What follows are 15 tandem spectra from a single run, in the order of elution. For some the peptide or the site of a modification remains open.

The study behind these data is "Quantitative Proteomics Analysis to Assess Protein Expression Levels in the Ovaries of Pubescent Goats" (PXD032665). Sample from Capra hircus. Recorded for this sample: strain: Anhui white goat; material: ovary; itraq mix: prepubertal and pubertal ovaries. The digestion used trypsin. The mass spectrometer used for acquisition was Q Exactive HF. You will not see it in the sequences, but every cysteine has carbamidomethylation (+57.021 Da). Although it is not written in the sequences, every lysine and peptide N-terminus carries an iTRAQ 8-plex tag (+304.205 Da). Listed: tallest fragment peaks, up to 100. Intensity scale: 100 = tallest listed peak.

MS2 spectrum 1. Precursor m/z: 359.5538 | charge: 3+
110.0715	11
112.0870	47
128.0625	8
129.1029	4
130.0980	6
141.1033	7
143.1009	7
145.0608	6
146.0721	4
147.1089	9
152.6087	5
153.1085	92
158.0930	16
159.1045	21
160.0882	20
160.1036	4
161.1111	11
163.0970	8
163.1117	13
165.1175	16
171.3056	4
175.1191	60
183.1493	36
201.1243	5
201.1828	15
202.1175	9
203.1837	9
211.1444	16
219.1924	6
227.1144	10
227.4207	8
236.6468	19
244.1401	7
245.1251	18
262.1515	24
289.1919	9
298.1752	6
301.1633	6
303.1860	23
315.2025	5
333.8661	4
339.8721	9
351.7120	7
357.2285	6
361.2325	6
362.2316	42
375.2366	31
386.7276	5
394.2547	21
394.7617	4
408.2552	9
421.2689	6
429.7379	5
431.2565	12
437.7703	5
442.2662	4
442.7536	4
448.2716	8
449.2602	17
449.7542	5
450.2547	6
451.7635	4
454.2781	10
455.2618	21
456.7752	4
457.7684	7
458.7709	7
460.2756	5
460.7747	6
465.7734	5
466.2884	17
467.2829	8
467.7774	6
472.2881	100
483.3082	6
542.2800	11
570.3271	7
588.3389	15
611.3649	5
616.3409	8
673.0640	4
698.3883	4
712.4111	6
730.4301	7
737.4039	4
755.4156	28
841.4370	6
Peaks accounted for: y1 +R (175.12), y2 +S (262.15), y3 +L (375.24), y4 +P (472.29), y4^2 (236.65), y6 +GS (616.34), b3^2 +RGS (303.19), b4^2 +P (351.71), b5^2 +L (408.26), b6^2 +S (451.76), y1-NH3 (158.09), y2-H2O (244.14), y2-NH3 (245.13), y3-H2O (357.23), y4-H2O (454.28), y4-NH3 (455.26), b3-NH3 (588.34), internal SPL (298.18), immonium R-NH3 (112.09)
Suggested sequence: RGSPLSR 80%

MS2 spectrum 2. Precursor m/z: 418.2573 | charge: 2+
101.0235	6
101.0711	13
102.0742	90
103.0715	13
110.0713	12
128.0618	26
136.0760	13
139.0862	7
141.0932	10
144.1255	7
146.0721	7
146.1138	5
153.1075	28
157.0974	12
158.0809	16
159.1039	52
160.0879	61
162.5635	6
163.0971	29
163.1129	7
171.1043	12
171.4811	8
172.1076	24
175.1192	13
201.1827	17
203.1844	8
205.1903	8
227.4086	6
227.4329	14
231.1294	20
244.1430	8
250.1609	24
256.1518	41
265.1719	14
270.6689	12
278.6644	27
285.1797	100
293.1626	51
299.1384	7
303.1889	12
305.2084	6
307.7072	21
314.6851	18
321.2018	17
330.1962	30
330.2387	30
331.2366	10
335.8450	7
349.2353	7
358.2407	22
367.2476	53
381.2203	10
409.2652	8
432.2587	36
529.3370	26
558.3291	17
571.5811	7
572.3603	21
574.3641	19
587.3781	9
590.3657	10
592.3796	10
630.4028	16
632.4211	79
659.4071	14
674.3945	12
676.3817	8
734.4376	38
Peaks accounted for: no ion series assigned
Suggested sequence: unknown

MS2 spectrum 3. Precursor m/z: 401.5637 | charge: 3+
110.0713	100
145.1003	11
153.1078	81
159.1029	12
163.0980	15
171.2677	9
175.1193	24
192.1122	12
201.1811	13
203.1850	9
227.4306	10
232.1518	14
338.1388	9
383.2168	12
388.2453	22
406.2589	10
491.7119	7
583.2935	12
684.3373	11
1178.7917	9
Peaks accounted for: y1 +R (175.12), y3 +HA (383.22), y3^2 (192.11), y5 +AE (583.29), y6 +T (684.34), b1 +T (406.26), immonium H (110.07)
Suggested sequence: TLTAEHAR 90%
Intensity explained: 45% | Order taken from the database: A4-E5, H6-A7

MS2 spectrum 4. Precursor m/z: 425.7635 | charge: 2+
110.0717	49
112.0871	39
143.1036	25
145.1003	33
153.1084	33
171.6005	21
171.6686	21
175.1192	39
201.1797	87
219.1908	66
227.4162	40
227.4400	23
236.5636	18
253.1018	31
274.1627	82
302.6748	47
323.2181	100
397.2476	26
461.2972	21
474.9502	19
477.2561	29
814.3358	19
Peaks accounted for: no ion series assigned
Suggested sequence: not identified

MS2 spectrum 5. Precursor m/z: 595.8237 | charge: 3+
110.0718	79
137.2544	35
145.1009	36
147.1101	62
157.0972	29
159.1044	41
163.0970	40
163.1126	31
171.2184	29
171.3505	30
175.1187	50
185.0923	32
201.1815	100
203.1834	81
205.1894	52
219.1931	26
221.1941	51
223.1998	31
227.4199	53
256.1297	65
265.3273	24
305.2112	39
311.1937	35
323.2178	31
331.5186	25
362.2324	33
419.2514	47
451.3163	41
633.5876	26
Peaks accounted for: no ion series assigned
Suggested sequence: not identified

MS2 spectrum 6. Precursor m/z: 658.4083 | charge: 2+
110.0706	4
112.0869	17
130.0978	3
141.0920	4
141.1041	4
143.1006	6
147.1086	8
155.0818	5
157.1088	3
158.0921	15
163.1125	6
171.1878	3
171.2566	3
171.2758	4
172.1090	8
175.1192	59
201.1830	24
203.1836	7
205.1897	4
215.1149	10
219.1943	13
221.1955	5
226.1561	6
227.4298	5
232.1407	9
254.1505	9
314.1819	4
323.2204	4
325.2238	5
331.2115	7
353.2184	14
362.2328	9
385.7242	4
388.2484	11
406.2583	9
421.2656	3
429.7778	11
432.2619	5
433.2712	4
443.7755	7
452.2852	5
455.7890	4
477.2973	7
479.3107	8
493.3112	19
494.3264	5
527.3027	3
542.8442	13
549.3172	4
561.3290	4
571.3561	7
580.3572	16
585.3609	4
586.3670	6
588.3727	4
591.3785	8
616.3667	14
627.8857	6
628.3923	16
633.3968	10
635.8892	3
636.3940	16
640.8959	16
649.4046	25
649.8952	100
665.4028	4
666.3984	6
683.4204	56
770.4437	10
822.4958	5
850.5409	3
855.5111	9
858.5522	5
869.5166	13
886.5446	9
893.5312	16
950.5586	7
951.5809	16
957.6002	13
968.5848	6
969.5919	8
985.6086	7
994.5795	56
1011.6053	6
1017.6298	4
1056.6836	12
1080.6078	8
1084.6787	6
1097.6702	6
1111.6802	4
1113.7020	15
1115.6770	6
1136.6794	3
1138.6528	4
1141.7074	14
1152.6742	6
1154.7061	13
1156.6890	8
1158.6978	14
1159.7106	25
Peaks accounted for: y1 +R (175.12), y2 +G (232.14), y3 +V (331.21), b1 +Q (433.27), b5 (886.54), b5^2 (443.78), b6 +V (985.61), b6^2 (493.31), b7 +V (1084.68), b7^2 (542.84), b8 +G (1141.71), b8^2 (571.36), y1-H2O (157.11), y1-NH3 (158.09), y2-NH3 (215.11), y3-NH3 (314.18), b5-NH3 (869.52), b6-NH3 (968.58), a5 (858.55), a7 (1056.68), a8 (1113.70), precursor-H2O^2 (649.40), precursor-NH3^2 (649.90), immonium R-NH3 (112.09)
Suggested sequence: QPLSRVVGR 65%

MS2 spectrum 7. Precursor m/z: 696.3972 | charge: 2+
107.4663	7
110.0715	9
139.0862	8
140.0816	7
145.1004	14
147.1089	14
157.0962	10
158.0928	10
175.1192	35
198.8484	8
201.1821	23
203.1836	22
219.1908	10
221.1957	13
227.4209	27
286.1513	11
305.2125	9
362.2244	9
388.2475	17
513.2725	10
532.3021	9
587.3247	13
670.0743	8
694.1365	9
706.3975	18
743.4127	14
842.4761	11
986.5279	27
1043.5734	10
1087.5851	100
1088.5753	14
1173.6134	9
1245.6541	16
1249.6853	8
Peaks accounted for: y1 +R (175.12), y5 (587.32), y7 +GV (743.41), y8 +V (842.48), y10 +GS (986.53), b5 (706.40), y1-NH3 (158.09), y2-NH3 (286.15), y4-NH3 (513.27), b3-H2O (532.30), whole tag (305.21)
Suggested sequence: TGSVGVGNLQR 95%
Intensity explained: 31% | Protein's organism: Capra hircus | Order taken from the database: G2-S3, G7-Q10

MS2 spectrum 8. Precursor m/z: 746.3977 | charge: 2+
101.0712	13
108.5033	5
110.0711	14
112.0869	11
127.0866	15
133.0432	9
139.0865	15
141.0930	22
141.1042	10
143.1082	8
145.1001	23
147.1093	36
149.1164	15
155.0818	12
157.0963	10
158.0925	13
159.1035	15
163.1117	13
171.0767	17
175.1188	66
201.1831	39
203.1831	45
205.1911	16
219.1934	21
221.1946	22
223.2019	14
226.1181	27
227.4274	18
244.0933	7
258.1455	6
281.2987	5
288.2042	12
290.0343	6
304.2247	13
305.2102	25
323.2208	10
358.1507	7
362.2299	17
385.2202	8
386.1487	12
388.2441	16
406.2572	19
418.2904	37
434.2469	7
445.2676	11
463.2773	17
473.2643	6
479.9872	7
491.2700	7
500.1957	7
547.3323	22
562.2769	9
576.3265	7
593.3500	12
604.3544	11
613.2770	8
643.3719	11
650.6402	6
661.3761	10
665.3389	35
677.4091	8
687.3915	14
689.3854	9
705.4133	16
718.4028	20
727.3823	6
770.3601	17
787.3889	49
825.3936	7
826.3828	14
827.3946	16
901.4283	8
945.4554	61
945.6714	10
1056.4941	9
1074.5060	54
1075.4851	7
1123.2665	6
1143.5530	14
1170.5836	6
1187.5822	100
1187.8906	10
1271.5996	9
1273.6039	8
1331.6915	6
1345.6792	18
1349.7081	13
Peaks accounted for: y1 +R (175.12), y2 +L (288.20), y4 +CN (562.28), y6 +PQ (787.39), y8 +GT (945.46), y9 +E (1074.51), b1 +L (418.29), b2 +E (547.33), b3 +G (604.35), b4 +T (705.41), y1-NH3 (158.09), y3-NH3 (385.22), y6-NH3 (770.36), y9-H2O (1056.49), b4-H2O (687.39), b8-NH3 (1187.58), a4 (677.41), internal PQC (386.15), internal PQCN (500.20), internal PQCNL (613.28), immonium Q (101.07), immonium R-NH3 (112.09), immonium C(cam) (133.04), whole tag (305.21)
Suggested sequence: LEGTPQCNLR 90%
Intensity explained: 41% | Order taken from the database: P5-Q6, C7-N8

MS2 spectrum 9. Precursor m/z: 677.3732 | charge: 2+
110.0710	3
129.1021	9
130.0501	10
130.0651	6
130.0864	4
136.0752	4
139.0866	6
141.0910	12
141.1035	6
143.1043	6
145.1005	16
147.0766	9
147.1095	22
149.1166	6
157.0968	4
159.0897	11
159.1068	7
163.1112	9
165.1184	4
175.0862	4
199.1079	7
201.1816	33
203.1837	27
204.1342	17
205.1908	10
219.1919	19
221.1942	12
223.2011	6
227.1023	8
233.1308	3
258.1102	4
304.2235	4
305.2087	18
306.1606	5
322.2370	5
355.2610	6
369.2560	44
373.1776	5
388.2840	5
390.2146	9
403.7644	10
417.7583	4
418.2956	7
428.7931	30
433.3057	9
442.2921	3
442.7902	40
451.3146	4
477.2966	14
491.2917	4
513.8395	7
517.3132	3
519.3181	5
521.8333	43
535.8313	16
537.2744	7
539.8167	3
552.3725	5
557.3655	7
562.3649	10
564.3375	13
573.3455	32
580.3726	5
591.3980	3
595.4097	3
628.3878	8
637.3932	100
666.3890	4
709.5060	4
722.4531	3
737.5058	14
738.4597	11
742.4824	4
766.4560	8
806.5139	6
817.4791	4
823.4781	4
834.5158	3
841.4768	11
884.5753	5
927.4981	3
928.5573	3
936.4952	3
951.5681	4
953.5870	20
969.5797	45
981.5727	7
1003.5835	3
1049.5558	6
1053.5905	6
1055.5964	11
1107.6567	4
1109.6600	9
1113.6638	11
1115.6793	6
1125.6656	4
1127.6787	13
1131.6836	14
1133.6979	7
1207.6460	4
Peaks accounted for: no ion series assigned
Suggested sequence: unknown

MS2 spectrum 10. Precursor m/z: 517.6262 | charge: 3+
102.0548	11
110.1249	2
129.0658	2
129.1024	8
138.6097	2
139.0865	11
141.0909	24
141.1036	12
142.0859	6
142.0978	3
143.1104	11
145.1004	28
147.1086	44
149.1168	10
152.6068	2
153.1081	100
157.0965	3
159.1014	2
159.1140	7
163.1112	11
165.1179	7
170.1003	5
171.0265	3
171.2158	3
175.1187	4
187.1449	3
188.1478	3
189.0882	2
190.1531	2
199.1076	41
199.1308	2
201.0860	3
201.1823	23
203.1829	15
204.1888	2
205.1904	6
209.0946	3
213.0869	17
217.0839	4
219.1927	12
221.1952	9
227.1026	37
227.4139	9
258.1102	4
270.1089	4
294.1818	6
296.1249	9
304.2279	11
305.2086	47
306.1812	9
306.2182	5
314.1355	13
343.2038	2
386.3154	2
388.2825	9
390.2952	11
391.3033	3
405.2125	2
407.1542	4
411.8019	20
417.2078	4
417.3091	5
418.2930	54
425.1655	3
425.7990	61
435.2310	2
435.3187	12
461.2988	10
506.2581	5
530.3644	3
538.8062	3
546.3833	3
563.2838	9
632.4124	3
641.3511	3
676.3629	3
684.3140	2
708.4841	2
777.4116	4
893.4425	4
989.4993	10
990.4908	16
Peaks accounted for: no ion series assigned
Suggested sequence: no peptide assigned

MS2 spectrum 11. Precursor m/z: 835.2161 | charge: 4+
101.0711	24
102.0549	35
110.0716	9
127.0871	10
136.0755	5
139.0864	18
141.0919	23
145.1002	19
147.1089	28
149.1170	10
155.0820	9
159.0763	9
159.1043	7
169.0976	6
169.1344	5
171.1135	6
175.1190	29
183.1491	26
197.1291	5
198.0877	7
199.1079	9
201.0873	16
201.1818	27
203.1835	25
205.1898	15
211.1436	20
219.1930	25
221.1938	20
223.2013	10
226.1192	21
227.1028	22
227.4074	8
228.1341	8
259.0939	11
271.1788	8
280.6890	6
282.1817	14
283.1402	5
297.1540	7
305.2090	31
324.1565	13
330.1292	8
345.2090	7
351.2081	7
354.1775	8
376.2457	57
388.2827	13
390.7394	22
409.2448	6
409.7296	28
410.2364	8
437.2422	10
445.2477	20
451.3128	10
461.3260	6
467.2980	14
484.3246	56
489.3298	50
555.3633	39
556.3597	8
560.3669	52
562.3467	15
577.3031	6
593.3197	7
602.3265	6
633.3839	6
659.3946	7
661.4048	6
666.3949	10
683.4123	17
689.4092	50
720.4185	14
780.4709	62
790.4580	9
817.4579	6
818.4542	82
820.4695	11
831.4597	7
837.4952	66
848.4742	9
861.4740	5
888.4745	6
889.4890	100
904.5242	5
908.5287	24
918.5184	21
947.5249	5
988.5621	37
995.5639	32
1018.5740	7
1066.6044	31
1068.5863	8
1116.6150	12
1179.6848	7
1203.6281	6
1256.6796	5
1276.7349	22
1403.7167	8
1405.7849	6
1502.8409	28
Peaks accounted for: no ion series assigned
Suggested sequence: no confident match

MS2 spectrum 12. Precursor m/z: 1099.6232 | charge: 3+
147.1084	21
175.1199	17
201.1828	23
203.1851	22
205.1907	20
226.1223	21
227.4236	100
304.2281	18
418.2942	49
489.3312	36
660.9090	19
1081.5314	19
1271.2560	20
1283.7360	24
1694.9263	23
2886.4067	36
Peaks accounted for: no ion series assigned
Suggested sequence: no peptide assigned

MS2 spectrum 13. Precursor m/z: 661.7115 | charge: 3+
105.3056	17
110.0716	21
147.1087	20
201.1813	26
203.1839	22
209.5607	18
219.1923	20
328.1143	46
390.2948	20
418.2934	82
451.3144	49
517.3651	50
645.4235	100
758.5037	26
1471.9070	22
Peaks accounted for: no ion series assigned
Suggested sequence: not identified

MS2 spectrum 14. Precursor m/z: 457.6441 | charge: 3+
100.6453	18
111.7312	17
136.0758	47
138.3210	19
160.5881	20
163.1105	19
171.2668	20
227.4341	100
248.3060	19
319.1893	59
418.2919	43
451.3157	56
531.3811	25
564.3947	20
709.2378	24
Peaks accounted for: no ion series assigned
Suggested sequence: no confident match

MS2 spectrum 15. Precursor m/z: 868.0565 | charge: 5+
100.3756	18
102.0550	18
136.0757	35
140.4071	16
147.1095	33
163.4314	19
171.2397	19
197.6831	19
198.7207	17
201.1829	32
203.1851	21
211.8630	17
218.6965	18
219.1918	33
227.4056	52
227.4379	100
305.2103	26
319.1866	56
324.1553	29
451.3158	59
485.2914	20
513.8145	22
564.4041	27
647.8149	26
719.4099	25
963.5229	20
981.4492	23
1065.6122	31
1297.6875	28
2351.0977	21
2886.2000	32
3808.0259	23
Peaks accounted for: no ion series assigned
Suggested sequence: no confident match